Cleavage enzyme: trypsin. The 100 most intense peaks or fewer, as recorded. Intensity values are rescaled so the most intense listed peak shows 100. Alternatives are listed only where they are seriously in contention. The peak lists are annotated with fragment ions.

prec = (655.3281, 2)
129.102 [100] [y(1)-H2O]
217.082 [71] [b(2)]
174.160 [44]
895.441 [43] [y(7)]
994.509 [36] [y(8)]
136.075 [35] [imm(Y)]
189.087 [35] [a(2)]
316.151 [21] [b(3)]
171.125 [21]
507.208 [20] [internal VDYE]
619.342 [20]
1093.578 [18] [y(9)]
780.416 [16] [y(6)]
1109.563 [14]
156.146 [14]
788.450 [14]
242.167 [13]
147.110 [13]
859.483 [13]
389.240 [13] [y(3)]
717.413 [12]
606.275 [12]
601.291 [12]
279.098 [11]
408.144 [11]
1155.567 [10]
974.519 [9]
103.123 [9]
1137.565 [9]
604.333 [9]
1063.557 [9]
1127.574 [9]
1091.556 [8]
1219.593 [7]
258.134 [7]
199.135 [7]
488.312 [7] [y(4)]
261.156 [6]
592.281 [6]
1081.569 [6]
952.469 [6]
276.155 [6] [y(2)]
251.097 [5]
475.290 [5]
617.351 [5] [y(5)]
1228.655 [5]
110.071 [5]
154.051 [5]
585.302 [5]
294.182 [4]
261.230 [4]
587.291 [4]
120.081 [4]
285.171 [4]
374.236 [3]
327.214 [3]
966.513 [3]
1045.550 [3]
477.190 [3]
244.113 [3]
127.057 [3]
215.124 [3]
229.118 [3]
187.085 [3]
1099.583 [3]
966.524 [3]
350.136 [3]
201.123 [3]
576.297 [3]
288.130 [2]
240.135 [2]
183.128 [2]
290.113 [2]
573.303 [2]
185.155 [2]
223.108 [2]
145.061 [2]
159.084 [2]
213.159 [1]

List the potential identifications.
* SEVVDYEVIEK | 99%

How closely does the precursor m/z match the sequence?
With a calculated m/z of 655.3297, the error comes to -2.5 ppm.

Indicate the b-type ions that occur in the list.
b2 and b3.